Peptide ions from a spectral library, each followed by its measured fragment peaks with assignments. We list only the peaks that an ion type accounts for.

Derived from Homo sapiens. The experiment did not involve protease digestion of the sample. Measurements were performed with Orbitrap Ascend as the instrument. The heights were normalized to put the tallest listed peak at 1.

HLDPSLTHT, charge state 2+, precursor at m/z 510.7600
1) 110.071 | 1.00 [immonium H]
2) 223.156 | 0.44 [a2]
3) 239.115 | 0.28 [y2-18]
4) 251.151 | 0.64 [b2]
5) 257.125 | 0.26 [y2]
6) 348.167 | 0.30 [b3-18]
7) 366.178 | 0.39 [b3]
8) 655.341 | 0.54 [y6]
9) 746.382 | 0.49 [b7-18]
10) 764.395 | 0.40 [b7]
11) 770.370 | 0.38 [y7]
12) 883.456 | 0.30 [y8]
Probability: 0.99

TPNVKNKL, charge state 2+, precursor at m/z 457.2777
1) 171.113 | 0.13 [a2]
2) 199.108 | 0.10 [b2]
3) 212.103 | 0.08 [int. PN]
4) 260.198 | 0.04 [y2]
5) 357.212 | 0.03 [y3-17]
6) 358.226 | 0.08 [y6^2]
7) 374.241 | 0.05 [y3]
8) 412.220 | 0.09 [b4]
9) 439.269 | 0.04 [int. PNVK]
10) 502.336 | 0.12 [y4]
11) 601.408 | 0.09 [y5]
12) 681.404 | 0.35 [int. PNVKNK]
13) 698.420 | 0.05 [y6-17]
14) 715.447 | 0.28 [y6]
15) 782.454 | 0.22 [b7]
16) 795.474 | 0.20 [y7-17]
17) 812.501 | 0.97 [y7]
18) 913.548 | 1.00 [precursor]
Probability: 0.99

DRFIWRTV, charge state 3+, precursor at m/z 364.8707
1) 120.081 | 0.20 [immonium F]
2) 159.092 | 0.20 [immonium W]
3) 219.134 | 0.03 [y2]
4) 255.109 | 0.28 [b2-17]
5) 272.136 | 0.44 [b2]
6) 272.647 | 0.05 [y4-17^2]
7) 343.187 | 0.07 [int. WR]
8) 358.209 | 0.05 [y3-17]
9) 375.235 | 0.27 [y3]
10) 391.209 | 0.20 [a3]
11) 419.204 | 0.43 [b3]
12) 437.738 | 0.03 [b6^2]
13) 504.293 | 0.24 [a4]
14) 532.288 | 0.11 [b4]
15) 543.304 | 0.03 [y4-18]
16) 561.315 | 1.00 [y4]
Probability: 0.99